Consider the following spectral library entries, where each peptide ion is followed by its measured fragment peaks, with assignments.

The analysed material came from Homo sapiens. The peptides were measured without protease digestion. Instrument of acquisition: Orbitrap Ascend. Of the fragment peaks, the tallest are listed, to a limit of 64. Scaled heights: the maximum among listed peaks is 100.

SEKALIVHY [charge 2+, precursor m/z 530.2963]
110.071	24	H immonium
118.123	12	?
129.102	43	?
132.102	8	?
133.032	8	?
135.035	11	?
136.062	6	?
136.076	17	Y immonium
150.058	18	?
165.055	8	?
171.077	6	?
182.081	21	y1
186.124	32	?
189.088	17	a2
199.181	12	?
213.087	11	?
214.119	7	?
217.082	13	b2
221.096	6	?
237.135	7	?
239.154	7	?
240.134	7	?
243.134	8	?
319.140	28	y2
326.172	7	?
331.099	11	?
350.100	6	?
374.133	6	?
387.336	7	?
398.206	6	b4-H2O
413.164	7	?
418.210	11	y3
429.700	39	?
431.239	9	?
442.708	10	?
449.263	8	?
451.711	7	?
465.219	16	?
470.327	9	?
473.275	17	?
487.231	8	?
487.282	6	?
512.234	9	?
550.227	24	?
620.351	7	?
644.377	13	y5
654.311	8	?
663.267	9	?
681.269	15	?
715.412	23	y6
734.358	13	?
741.451	16	b7
752.305	20	?
811.342	10	?
821.325	37	?
834.399	15	?
839.337	25	?
843.504	23	y7
847.442	36	?
870.414	12	?
882.382	14	?
910.375	30	?
956.506	11	?
1059.581	100	parent
Probability: 99%

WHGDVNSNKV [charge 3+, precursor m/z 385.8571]
110.071	15	H immonium
118.086	4	y1
129.102	44	?
132.081	9	?
136.076	5	?
157.134	27	?
159.092	15	W immonium
170.060	12	?
173.129	7	?
187.108	6	?
195.088	7	?
201.993	8	?
202.082	5	?
209.092	6	?
224.119	6	?
226.119	21	?
229.155	5	y2-NH3
239.150	4	?
246.181	22	y2
249.637	6	?
259.123	4	?
266.619	10	?
269.161	4	?
301.130	4	?
307.119	13	?
310.115	19	int. HGD
313.150	7	?
323.135	4	?
324.146	49	b2
326.045	4	?
360.225	6	y3
369.249	4	?
375.131	4	?
381.167	8	b3
392.157	8	?
400.231	7	?
409.183	9	int. HGDV
410.166	12	?
430.230	6	y4-NH3
442.276	4	?
447.257	24	y4
461.158	11	?
478.186	5	b4-H2O
479.167	57	?
481.241	8	?
496.194	62	b4
526.262	5	?
527.245	14	?
533.215	7	?
543.289	9	y5-H2O
544.272	20	y5-NH3
550.242	43	?
561.301	8	y5
567.266	37	a5
568.320	4	?
578.236	4	?
586.331	100	?
591.292	5	?
595.262	26	b5
611.314	8	?
669.452	7	?
737.397	4	?
769.549	14	?
1004.422	6	?
Probability: 99%

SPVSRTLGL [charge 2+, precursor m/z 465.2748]
110.071	19	?
120.081	23	?
129.102	19	?
132.102	27	y1
136.076	28	?
137.071	8	?
143.118	9	?
157.097	27	a2
166.087	10	?
169.134	15	?
173.129	11	?
184.074	11	?
185.093	12	b2
189.124	11	y2
201.124	17	?
219.134	12	?
221.092	9	?
231.171	10	?
237.123	7	?
247.130	16	?
285.135	12	?
294.173	13	?
323.160	7	?
324.164	34	?
328.722	7	?
334.178	16	?
350.717	32	?
367.678	7	?
400.252	18	?
408.735	8	?
409.236	13	?
411.180	8	?
416.204	17	?
429.191	13	?
432.089	14	?
447.159	27	?
447.204	15	?
457.184	17	?
528.258	15	?
556.252	30	?
559.353	8	y5
587.342	19	?
613.310	13	?
637.299	8	?
646.390	87	y6
655.434	8	?
656.440	14	?
672.429	8	?
682.330	32	?
684.311	19	?
687.026	13	?
700.342	21	?
700.427	56	?
705.689	7	?
719.409	10	?
734.350	54	?
741.429	10	b7
745.458	100	y7
781.397	18	?
782.320	7	?
799.338	25	?
799.495	12	?
800.867	7	?
842.511	82	y8
Probability: 99%

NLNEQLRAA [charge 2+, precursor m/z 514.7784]
110.072	5	?
120.081	10	?
127.039	20	?
129.103	9	?
132.102	5	?
133.086	7	?
136.076	14	?
141.102	3	?
153.055	4	?
155.119	3	?
157.134	4	?
181.062	3	?
183.113	8	?
183.149	3	?
184.073	3	?
197.129	4	?
200.139	37	a2
201.087	3	?
201.123	4	?
203.139	3	?
209.104	5	?
228.134	10	b2
242.151	3	?
244.093	3	?
275.858	3	?
283.144	13	?
294.145	4	?
311.140	4	?
317.193	6	y3
330.150	3	?
342.179	3	b3
380.661	6	?
381.158	7	?
392.776	4	?
430.277	9	y4
430.730	4	?
434.733	3	b7++
473.232	4	?
473.273	4	?
479.277	7	?
497.221	4	?
497.269	7	?
506.186	4	?
558.335	11	y5
560.239	4	?
563.098	4	?
608.324	8	?
618.977	4	?
687.379	18	y6
733.346	6	?
744.282	4	?
761.318	5	?
778.322	11	?
784.396	9	y7-NH3
797.333	9	?
801.422	100	y7
810.487	5	?
812.542	5	?
896.407	7	?
907.468	10	?
924.494	30	?
937.850	5	?
1009.371	15	?
1027.642	41	?
Probability: 99%

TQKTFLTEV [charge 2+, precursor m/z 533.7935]
120.081	46	F immonium
129.102	16	?
132.102	11	?
133.086	5	?
136.062	6	?
143.082	4	?
183.113	8	?
189.087	5	?
203.103	5	?
221.085	4	?
229.119	31	y2-H2O
230.112	9	b2
231.098	11	?
233.150	17	?
235.165	6	?
240.135	3	?
249.124	4	?
279.170	12	?
284.161	5	?
320.183	3	?
330.661	4	?
348.176	4	y3
401.727	4	b7-H2O++
449.766	6	?
457.243	4	?
461.259	4	y4
465.320	4	?
466.249	7	b8-H2O++
467.777	4	?
490.305	3	int. KTFL
517.323	8	?
573.343	5	?
591.351	4	?
606.329	5	b5
660.313	11	?
677.342	5	?
701.402	3	b6-H2O
702.383	5	b6-NH3
719.407	18	b6
745.461	6	?
746.464	18	?
754.315	4	?
770.360	4	?
771.350	8	?
788.373	44	?
802.447	10	b7-H2O
805.420	4	?
806.405	5	?
815.482	4	?
820.460	16	b7
824.415	17	?
833.495	17	?
837.476	21	y7
888.532	6	?
918.418	4	?
931.490	6	b8-H2O
934.548	7	?
935.444	26	?
938.543	5	?
949.502	6	b8
953.542	11	?
1029.619	21	?
1048.617	19	?
1065.638	100	?
Probability: 99%

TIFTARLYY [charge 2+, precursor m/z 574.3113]
120.081	3	F immonium
133.086	2	?
136.076	3	Y immonium
165.055	1	?
182.082	2	y1
187.144	52	a2
215.139	6	b2
249.124	1	int. FT
283.238	1	?
476.262	2	int. FTAR
589.347	1	?
614.331	1	y4
685.367	8	y5
690.396	2	b6
723.408	1	?
724.414	2	?
752.409	5	?
770.419	2	?
786.415	19	y6
803.477	4	b7
915.473	7	y7-H2O
933.484	100	y7
966.541	5	b8
Probability: 99%